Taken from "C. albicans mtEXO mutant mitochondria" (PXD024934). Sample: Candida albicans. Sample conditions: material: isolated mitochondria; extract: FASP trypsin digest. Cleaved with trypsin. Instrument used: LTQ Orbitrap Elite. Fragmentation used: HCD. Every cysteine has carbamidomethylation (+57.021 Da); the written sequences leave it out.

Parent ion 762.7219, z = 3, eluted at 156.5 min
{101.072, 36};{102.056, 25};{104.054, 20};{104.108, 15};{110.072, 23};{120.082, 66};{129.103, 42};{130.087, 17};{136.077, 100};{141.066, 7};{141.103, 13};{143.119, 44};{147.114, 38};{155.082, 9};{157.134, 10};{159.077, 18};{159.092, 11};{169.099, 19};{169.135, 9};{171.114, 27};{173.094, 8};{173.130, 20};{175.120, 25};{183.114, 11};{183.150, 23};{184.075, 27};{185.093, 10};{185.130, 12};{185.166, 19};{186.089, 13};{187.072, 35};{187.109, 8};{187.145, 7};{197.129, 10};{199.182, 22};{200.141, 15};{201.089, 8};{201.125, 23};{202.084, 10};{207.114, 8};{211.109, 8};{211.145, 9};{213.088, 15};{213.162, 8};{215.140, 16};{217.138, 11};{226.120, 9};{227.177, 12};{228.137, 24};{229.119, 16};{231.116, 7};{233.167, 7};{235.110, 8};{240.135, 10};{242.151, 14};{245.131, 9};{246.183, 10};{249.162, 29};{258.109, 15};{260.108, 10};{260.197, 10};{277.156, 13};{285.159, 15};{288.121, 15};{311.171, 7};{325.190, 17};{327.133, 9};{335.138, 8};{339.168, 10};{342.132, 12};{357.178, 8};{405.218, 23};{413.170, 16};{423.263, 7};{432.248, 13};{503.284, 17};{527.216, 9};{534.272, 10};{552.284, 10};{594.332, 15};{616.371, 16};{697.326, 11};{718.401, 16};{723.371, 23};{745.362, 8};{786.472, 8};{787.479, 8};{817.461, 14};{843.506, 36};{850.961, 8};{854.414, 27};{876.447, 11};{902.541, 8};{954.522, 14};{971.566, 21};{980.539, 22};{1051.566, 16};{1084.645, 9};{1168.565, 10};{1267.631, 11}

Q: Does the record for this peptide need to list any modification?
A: No modifications to list.

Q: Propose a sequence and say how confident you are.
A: YLQFPINLESNLMEGNYIK
Probability correct: 99%

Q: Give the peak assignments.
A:
ion	m/z
immonium Y	136.077
immonium F	120.082
y1-H2O	129.103
y1	147.114
immonium Q	101.072
a2	249.162
y7	854.414
immonium E	102.056
b3	405.218
y6	723.371
immonium M	104.054
y1-NH3	130.087
internal-PIN	325.190
y5	594.332
b2	277.156
y2	260.197
b4	552.284
b4-H2O	534.272
y10	1168.565
internal-NLE-H2O	339.168
internal-GNY	335.138
internal-NLE	357.178
y3	423.263

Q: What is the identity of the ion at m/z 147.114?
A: The m/z 147.114 peak is y1, meaning the last residue (K), charge 1+.

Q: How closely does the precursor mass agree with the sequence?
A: The m/z calculates to 762.7207, so the error is +1.6 ppm.